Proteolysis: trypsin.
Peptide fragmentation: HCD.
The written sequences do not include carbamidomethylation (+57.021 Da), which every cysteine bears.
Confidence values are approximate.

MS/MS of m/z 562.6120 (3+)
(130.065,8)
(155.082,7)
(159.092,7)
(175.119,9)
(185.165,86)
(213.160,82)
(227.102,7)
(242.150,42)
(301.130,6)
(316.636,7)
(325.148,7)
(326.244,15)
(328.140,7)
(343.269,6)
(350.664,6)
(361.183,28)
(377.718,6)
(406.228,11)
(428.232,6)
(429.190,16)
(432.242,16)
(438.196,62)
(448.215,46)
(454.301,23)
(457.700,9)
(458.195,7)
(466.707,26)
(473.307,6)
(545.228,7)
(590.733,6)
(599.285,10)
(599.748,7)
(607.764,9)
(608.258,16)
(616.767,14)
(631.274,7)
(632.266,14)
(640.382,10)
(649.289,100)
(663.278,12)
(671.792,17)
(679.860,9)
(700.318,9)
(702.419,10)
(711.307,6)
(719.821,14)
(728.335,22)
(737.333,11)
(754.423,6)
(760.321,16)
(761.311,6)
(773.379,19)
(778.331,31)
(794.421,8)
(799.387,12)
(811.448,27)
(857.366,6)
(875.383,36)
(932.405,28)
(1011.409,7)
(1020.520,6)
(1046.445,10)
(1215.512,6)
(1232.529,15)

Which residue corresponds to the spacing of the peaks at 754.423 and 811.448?
The peaks are 57.025 apart, matching glycine (G) with residue mass 57.021.

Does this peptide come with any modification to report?
None.

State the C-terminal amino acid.
That is arginine (R).

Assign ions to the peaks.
[(649.289, "y6"), (185.165, "a2"), (213.160, "b2"), (438.196, "y8^2"), (448.215, "y4"), (242.150, "int IQ"), (875.383, "y8"), (778.331, "y7"), (361.183, "y3"), (932.405, "y9"), (811.448, "b7"), (466.707, "y9^2"), (454.301, "b4"), (728.335, "y13-18^2"), (671.792, "y12-18^2"), (429.190, "y8-18^2"), (760.321, "y7-18"), (608.258, "y11-17^2"), (326.244, "b3"), (1232.529, "y11"), (616.767, "y11^2"), (632.266, "y6-17"), (737.333, "y13^2"), (1046.445, "y10"), (640.382, "b5"), (457.700, "y9-18^2"), (607.764, "y11-18^2"), (175.119, "y1"), (794.421, "b7-17"), (631.274, "y6-18"), (545.228, "y5-17"), (227.102, "int PE"), (155.082, "int GP"), (325.148, "y6^2"), (159.092, "imm(W)"), (316.636, "y6-17^2"), (458.195, "y9-17^2"), (754.423, "b6"), (1215.512, "y11-17"), (761.311, "y7-17"), (1020.520, "b9-17"), (428.232, "int IQW"), (301.130, "int WN"), (857.366, "y8-18")]

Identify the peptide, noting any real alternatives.
#1 VIIQWNGPESNSGER (high)

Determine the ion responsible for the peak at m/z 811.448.
At m/z 811.448: b7, corresponding to the first 7 residues (VIIQWNG), charge 1+.

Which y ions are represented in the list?
y1, y3, y4, y6, y7, y8, y9, y10, y11 and y13.